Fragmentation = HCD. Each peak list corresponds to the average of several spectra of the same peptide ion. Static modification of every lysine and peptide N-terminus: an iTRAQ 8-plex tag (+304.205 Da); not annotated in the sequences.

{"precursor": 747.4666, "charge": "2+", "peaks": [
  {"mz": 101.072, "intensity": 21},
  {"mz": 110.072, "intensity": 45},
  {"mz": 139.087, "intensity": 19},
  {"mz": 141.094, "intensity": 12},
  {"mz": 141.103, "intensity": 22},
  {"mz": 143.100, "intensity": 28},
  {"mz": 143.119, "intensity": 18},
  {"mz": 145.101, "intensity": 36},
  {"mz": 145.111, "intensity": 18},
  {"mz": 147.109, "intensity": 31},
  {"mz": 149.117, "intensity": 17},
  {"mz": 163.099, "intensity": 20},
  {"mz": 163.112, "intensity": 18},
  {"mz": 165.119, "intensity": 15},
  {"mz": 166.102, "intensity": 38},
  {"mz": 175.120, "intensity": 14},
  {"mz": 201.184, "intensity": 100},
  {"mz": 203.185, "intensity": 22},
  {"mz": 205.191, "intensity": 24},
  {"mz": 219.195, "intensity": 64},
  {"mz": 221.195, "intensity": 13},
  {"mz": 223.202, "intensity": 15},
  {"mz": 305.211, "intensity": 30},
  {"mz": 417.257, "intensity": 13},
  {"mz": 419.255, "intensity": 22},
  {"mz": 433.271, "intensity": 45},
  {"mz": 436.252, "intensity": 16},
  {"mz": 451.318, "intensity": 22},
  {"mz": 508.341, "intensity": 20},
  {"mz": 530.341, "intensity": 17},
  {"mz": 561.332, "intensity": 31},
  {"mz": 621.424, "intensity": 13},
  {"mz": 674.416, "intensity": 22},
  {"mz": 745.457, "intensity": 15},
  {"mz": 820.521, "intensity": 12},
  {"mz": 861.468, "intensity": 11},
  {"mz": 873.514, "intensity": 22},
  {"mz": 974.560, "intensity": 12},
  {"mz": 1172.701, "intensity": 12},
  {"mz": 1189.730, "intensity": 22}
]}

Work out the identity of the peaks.
101.072 (Imm-Q); 305.211 (intact tag); 433.271 (b1); 451.318 (y1); 508.341 (y2); 561.332 (b2); 621.424 (y3); 674.416 (b3); 745.457 (b4); 820.521 (y5); 873.514 (b5)

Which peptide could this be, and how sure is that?
1) QQLAQLGK	99%

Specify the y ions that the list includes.
y1, y2, y3 and y5.

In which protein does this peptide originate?
Ketol-acid reductoisomerase (NADP(+)) (ilvC, P05793), residues 12 to 19.